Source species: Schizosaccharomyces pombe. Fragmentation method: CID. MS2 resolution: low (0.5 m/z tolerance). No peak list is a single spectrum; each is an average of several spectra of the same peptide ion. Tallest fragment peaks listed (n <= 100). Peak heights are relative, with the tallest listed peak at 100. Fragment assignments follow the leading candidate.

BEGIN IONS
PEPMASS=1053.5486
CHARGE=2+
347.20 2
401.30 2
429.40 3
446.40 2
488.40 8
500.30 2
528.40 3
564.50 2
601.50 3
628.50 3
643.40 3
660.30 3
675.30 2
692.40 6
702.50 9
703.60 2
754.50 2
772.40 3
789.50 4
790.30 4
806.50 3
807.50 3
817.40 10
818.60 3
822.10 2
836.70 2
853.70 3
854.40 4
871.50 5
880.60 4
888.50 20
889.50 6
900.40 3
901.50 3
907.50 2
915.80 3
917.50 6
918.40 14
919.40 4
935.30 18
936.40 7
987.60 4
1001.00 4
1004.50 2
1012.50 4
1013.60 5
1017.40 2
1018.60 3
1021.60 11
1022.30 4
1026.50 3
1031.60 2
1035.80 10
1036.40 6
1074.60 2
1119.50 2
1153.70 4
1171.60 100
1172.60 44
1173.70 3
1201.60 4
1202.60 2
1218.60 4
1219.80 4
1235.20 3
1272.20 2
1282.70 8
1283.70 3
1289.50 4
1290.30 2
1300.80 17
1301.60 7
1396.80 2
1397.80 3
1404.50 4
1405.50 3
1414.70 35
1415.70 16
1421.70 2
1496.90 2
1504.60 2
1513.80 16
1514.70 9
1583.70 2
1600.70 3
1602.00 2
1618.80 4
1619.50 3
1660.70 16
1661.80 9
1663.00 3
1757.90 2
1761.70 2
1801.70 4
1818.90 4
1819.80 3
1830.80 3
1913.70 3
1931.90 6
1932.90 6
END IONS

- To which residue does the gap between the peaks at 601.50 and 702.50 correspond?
  Gap of 101.00 observed, consistent with residue mass 101.05 for threonine (T).

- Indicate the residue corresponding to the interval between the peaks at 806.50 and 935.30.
  The step is 128.80; glutamate (E) has residue mass 129.04 and matches it.

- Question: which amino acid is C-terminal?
  R, that is, arginine.

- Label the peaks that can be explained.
  b(3) = 347.20; y(3) = 401.30; y(4) = 488.40; y(5) = 601.50; b(6)-NH3 = 675.30; b(6) = 692.40; y(6) = 702.50; y(6) iso1 = 703.60; b(7)-NH3 = 789.50; b(7) = 806.50; y(7) = 817.40; y(7) iso1 = 818.60; y(16) 2+ = 880.60; y(8) = 888.50; y(8) iso1 = 889.50; b(8)-H2O = 917.50; b(8)-NH3 = 918.40; b(8)-NH3 iso1 = 919.40; b(8) = 935.30; b(8) iso1 = 936.40; y(9) = 987.60; y(10) = 1074.60; b(10) = 1119.50; y(11)-H2O = 1153.70; y(11) = 1171.60; y(11) iso1 = 1172.60; b(11)-NH3 = 1201.60; b(11)-NH3 iso1 = 1202.60; b(11) = 1218.60; y(12)-H2O = 1282.70; b(12) = 1289.50; b(12) iso1 = 1290.30; y(12) = 1300.80; y(13)-H2O = 1396.80; b(13) = 1404.50; b(13) iso1 = 1405.50; y(13) = 1414.70; y(13) iso1 = 1415.70; y(14) = 1513.80; y(14) iso1 = 1514.70; b(15)-H2O = 1600.70; b(15) = 1618.80; y(15) = 1660.70; y(15) iso1 = 1661.80; b(17) = 1818.90; b(17) iso1 = 1819.80; y(17) = 1830.80; b(18) = 1931.90; b(18) iso1 = 1932.90

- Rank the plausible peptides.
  {"FQAVM(ox)VNEPSVADTISILR": "99%"}

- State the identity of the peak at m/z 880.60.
  You are looking at y(16) 2+ at m/z 880.60, which corresponds to the last 16 residues (VMVNEPSVADTISILR), charge 2+.

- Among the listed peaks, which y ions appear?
  y3, y4, y5, y6, y7, y8, y9, y10, y11, y12, y13, y14, y15, y16 and y17.